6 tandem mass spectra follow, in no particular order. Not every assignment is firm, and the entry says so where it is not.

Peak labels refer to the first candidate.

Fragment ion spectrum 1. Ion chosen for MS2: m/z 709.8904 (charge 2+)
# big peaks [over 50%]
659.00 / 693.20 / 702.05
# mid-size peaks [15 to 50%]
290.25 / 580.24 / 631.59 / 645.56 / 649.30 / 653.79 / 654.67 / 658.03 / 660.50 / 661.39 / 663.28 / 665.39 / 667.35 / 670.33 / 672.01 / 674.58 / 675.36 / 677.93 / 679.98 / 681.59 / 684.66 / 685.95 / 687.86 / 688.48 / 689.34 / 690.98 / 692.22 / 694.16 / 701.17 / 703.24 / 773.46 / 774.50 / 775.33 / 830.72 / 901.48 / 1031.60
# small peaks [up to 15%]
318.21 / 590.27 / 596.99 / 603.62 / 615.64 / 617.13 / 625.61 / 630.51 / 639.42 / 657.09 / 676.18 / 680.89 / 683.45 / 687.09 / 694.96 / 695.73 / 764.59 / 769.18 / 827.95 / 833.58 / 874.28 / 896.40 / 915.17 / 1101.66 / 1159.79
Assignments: none
Peptide call: not identified

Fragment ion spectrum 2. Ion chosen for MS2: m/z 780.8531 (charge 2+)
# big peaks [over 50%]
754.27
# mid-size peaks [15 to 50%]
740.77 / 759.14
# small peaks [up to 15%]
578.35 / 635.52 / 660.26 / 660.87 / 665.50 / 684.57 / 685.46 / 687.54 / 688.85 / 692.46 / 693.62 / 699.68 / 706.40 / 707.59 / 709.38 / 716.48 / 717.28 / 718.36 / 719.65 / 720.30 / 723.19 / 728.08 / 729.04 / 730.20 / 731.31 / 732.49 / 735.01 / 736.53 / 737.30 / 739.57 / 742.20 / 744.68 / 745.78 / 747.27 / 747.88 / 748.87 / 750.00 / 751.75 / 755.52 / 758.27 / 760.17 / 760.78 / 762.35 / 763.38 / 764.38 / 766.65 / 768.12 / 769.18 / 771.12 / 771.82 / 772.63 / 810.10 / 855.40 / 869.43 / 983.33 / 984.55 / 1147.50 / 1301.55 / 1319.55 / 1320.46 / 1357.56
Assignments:
578.35 y(5)
692.46 b(6)
693.62 b(6) iso1
855.40 b(7)
869.43 y(7)
984.55 y(8)
1147.50 y(9)
1319.55 y(11)
1320.46 y(11) iso1
1357.56 b(11)
Peptide call: (+57.02)-ALGDYDYKC(+57.02)VDGK
Chance of being right: 35%

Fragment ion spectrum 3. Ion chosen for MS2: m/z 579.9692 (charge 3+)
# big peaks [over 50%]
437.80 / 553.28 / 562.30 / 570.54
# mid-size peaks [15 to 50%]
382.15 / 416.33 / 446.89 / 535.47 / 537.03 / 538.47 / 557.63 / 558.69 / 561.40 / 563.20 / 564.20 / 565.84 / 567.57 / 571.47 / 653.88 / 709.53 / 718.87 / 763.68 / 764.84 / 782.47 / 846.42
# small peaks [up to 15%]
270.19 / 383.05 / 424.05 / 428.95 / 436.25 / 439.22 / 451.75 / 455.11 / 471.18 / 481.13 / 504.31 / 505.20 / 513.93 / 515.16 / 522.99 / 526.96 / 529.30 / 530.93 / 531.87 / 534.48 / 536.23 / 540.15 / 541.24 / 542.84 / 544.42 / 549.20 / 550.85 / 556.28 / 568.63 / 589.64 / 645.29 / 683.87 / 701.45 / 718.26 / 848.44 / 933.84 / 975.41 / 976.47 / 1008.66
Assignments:
416.33 y(3)
424.05 b(7)(2+)
446.89 y(7)(2+)
504.31 y(8)(2+)
537.03 b(9)(2+)
553.28 y(4)
589.64 y(10)(2+)
653.88 y(11)(2+)
709.53 b(12)-18(2+) or y(12)-18(2+)
763.68 y(6)
782.47 b(13)(2+) or y(13)(2+)
846.42 b(7)
975.41 b(8)
Peptide call: C(+71.04)KEEGIDEPLHIKR
Chance of being right: 75%

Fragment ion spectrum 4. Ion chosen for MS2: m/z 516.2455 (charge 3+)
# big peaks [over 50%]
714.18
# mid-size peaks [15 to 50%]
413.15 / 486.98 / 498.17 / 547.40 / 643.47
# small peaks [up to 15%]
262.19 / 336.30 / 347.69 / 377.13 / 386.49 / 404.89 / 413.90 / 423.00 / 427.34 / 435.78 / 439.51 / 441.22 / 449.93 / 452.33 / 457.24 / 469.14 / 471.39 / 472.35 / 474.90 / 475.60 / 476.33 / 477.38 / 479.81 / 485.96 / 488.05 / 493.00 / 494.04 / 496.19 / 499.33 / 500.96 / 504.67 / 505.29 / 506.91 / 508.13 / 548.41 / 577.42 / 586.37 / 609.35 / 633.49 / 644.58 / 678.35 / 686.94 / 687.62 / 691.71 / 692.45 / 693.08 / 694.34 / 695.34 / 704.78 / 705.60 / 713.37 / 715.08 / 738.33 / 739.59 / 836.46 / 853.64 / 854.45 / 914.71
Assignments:
262.19 b(2)
377.13 y(3)
476.33 y(4)
477.38 y(4) iso1
486.98 b(4)-18
488.05 b(4)-18 iso1
505.29 b(4)
547.40 y(5)
548.41 y(5) iso1
643.47 y(11)(2+)
694.34 y(6)
695.34 y(6) iso1
Peptide call: C(+71.04)SNEKGYFAVTEK
Chance of being right: 90%
Mods: propionamide on C1
Backbone bonds with an ion: 6 of 12
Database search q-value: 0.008

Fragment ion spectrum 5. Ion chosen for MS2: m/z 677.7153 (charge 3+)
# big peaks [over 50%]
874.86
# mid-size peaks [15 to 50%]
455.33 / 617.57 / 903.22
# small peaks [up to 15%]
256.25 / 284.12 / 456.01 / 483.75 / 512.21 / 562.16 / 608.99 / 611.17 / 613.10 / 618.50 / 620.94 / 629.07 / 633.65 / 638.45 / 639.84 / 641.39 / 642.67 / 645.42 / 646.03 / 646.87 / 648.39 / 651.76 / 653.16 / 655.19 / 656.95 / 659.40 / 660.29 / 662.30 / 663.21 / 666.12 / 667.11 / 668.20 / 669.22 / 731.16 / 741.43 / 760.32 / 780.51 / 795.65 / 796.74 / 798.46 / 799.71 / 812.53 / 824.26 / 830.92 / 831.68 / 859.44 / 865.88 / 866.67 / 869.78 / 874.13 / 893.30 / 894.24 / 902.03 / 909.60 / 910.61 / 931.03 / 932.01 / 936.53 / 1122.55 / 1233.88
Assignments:
256.25 a(2)
284.12 b(2)
455.33 y(10)(2+)
617.57 y(13)(2+)
667.11 b(6)-18
731.16 y(15)(2+)
798.46 b(7)
812.53 y(9)
830.92 y(17)(2+)
874.86 y(18)(2+)
909.60 y(10)
910.61 y(10) iso1
931.03 y(19)(2+)
1122.55 b(10)
Peptide call: (+57.02)-ILSAENIPNLPPGGGLAGKR
Chance of being right: 35%

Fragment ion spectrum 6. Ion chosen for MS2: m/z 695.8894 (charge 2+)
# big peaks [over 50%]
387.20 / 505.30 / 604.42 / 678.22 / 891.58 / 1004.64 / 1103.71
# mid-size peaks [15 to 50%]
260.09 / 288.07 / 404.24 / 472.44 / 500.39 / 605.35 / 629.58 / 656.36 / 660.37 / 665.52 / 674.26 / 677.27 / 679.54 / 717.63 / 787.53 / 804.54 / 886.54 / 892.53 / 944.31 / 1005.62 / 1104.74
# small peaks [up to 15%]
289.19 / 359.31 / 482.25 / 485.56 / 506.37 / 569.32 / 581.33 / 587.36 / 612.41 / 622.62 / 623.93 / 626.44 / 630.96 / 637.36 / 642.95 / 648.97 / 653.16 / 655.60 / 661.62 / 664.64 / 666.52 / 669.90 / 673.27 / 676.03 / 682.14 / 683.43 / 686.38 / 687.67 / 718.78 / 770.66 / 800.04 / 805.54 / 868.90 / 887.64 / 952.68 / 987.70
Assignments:
288.07 b(2)
359.31 a(3)
387.20 b(3)
404.24 y(3)
472.44 a(4)
482.25 b(4)-18
500.39 b(4)
505.30 y(4)
506.37 y(4) iso1
569.32 b(5)-18
587.36 b(5)
604.42 y(5)
605.35 y(5) iso1
656.36 b(6)-18
717.63 y(6)
718.78 y(6) iso1
787.53 b(7)
804.54 y(7)
805.54 y(7) iso1
886.54 b(8)
887.64 b(8) iso1
891.58 y(8)
892.53 y(8) iso1
987.70 b(9)
1004.64 y(9)
1005.62 y(9) iso1
1103.71 y(10)
1104.74 y(10) iso1
Peptide call: C(+71.04)IVISSLVTTQR
Chance of being right: 75%

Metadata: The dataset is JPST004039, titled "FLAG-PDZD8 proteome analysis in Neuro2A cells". Sample organism: Mus musculus. Peptides were produced with trypsin as the protease. Acquisition instrument: LTQ Orbitrap. Fragment masses are of low resolution, good to about 0.5 m/z.